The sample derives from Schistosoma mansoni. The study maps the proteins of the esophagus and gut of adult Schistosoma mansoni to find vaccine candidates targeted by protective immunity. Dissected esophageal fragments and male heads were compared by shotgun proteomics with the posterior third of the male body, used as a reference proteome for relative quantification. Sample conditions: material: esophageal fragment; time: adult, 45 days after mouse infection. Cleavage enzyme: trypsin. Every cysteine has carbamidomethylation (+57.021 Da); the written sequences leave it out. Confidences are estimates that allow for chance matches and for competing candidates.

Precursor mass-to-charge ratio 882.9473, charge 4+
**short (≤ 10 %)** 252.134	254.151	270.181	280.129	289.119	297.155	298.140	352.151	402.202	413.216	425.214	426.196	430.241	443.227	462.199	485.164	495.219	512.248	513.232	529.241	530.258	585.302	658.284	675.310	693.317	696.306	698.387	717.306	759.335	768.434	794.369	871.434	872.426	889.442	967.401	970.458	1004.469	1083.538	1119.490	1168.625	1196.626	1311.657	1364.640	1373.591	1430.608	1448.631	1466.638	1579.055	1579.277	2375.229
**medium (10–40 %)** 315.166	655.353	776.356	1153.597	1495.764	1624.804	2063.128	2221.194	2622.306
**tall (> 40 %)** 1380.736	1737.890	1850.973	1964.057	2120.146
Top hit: QSVQSYTIDDGNTGVLIIEDARPSSNLPQPSAR, probability 0.99
Calculated monoisotopic mass: 3527.7492 Da
Error: +3.1 ppm
Bonds covered: 20 of 32
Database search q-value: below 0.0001
Order not shown by the fragments: Q1-V3, G11-N12, A21-R22, P23-N26, P28-Q29, P30-R33
Matched peaks: 270.181 = internal GVL, 297.155 = b3-H2O, 298.140 = b3-NH3, 315.166 = b3, 352.151 = internal SYT, 413.216 = y4-NH3, 425.214 = b4-H2O, 426.196 = b4-NH3, 430.241 = y4, 443.227 = b4, 512.248 = b5-H2O, 513.232 = b5-NH3, 530.258 = b5, 655.353 = y6, 675.310 = b6-H2O, 693.317 = b6, 768.434 = y7, 776.356 = b7-H2O, 794.369 = b7, 889.442 = b8-H2O, 1004.469 = b9-H2O, 1119.490 = b10-H2O, 1153.597 = y11, 1196.626 = y23^2+, 1311.657 = y25^2+, 1380.736 = y13, 1448.631 = b14-H2O, 1466.638 = b14, 1495.764 = y14, 1624.804 = y15, 1737.890 = y16, 1850.973 = y17, 1964.057 = y18, 2063.128 = y19, 2120.146 = y20, 2221.194 = y21, 2375.229 = y23-NH3, 2622.306 = y25